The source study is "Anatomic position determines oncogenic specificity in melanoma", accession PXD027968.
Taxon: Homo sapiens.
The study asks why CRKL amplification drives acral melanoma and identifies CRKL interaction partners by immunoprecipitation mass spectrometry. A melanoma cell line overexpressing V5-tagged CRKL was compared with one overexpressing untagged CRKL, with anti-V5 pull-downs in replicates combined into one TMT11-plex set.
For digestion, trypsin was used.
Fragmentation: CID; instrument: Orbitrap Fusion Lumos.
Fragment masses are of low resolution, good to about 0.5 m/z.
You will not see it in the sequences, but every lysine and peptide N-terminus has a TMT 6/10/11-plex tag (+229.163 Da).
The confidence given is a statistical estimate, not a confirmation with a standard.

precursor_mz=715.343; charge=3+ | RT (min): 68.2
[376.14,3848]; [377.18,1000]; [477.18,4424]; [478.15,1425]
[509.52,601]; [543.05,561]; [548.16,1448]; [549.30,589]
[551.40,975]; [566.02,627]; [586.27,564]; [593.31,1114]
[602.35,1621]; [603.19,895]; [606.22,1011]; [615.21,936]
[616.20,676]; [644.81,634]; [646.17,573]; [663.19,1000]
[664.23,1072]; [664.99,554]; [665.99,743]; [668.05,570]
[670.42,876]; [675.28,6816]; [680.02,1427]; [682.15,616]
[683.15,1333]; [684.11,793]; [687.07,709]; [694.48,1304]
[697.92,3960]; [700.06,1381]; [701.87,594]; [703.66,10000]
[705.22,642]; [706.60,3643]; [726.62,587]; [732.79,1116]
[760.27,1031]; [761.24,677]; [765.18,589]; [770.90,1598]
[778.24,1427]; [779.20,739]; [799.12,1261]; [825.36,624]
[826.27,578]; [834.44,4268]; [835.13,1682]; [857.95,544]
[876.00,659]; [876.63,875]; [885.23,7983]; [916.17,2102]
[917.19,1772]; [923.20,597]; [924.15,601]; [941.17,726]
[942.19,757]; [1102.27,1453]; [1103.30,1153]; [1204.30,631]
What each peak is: y1 +K = 376.14; y2 +T = 477.18; y3 +A = 548.16; y4 +D = 663.19; y5 +D = 778.24; y6 +Y = 941.17; y11^2 = 765.18; b4 = 615.21; b7 +DGE = 916.17; b8 +W = 1102.27; b9^2 +T = 602.35; b12^2 +YDD = 799.12; b13^2 +A = 834.44; b14^2 +T = 885.23; y4-NH3 = 646.17; y5-H2O = 760.27; b9-H2O^2 = 593.31; b13-H2O^2 = 825.36; y1+i = 377.18; y2+i = 478.15; y3+i = 549.30; y5+i = 779.20; b8+i = 1103.30
Putative IDs:
  DNGVDGEWTYDDATK (confident)
Modified residues: only the fixed ones
Calculated monoisotopic mass: 2143.0111 Da
Bond coverage: 9 of 14
Source protein: Immunoglobulin G-binding protein G (spg, P06654)
Position in protein: 262-276
Species: Streptococcus sp.
Observed mass: 2143.007 Da
Cleavage: one end was not made by the enzyme